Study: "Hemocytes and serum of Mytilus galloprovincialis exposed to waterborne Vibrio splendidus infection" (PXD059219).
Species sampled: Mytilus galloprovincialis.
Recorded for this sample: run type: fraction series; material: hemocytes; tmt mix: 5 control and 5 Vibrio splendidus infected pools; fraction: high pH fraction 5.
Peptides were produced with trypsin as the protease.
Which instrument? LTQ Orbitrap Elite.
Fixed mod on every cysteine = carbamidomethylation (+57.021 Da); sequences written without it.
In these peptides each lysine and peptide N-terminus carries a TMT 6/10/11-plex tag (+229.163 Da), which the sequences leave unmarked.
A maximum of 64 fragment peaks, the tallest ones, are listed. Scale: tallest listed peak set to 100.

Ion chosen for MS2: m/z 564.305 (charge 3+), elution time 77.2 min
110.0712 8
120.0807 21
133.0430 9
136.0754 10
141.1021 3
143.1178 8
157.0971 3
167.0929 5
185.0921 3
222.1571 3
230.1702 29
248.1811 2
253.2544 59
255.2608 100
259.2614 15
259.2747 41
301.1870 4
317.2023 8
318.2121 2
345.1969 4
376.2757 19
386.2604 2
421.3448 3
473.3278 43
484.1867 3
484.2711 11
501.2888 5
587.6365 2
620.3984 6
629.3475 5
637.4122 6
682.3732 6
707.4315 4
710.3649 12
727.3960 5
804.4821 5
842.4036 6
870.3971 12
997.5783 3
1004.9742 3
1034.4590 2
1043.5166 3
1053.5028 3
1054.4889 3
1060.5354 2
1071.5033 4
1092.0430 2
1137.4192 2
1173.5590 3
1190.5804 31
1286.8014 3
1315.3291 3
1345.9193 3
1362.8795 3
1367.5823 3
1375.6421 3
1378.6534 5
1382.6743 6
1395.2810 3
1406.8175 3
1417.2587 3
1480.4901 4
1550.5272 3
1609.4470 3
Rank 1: DRPECPSFPK
Confidence: 99%
Not ruled out: nothing close
Chemical formula: C69[13C]8H121N17[15N]2O21S
Theoretical neutral mass: 1689.8914 Da
Bonds covered: 8 of 9
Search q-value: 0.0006
Neutral mass: 1689.893 Da
Order not fixed by the main ion series: P3-E4
Fragment ions: y2+ 473.3278, intact tag 230.1702, imm(F) 120.0807, y1+ 376.2757, b4-NH3+ 710.3649, b5-NH3+ 870.3971, b2-NH3+ 484.2711, imm(C(cam)) 133.0430, a1+ 317.2023, y3+ 620.3984, b2+ 501.2888, y5+ 804.4821, b4+ 727.3960, b7+ 1071.5033, y4+ 707.4315, b1+ 345.1969, b7-NH3+ 1054.4889, b7-H2O+ 1053.5028, a7+ 1043.5166, internal-PECP 484.1867